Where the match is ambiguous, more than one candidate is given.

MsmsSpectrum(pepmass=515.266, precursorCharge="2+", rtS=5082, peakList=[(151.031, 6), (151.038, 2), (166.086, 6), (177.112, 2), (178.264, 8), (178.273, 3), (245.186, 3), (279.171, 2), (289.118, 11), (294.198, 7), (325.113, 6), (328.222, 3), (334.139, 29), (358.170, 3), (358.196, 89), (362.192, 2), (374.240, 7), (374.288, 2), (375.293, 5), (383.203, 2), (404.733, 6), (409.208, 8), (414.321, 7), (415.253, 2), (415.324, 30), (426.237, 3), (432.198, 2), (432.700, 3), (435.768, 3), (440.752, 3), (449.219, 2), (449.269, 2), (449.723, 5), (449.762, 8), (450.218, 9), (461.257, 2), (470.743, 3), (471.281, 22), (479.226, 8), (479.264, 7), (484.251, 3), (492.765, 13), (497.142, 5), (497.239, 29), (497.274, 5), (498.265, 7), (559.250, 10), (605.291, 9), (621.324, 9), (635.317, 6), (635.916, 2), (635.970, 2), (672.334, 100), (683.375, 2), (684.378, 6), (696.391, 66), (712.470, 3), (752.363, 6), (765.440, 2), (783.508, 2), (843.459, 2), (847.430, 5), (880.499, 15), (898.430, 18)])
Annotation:
- 358.196: y3 +PEL
- 471.281: y4 +L
- 696.391: y6 +PQ
- 843.459: y7 +F
- 334.139: b3 +DAF
- 559.250: b5 +PQ
- 672.334: b6 +L
- 898.430: b8 +PE
- 752.363: b7-NH3
Candidates:
1. DAFPQLPEL - 0.99
PTMs: none
Molecular formula: C48H72N10O15
Monoisotopic mass: 1028.5179 Da
Matched intensity: 52%
Backbone bonds with an ion: 5 of 8
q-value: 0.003
Precursor neutral mass: 1028.517 Da

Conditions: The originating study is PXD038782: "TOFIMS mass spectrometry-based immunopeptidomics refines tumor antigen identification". The origin of the sample is Homo sapiens. The samples were not digested with a protease. Fragmentation | CID.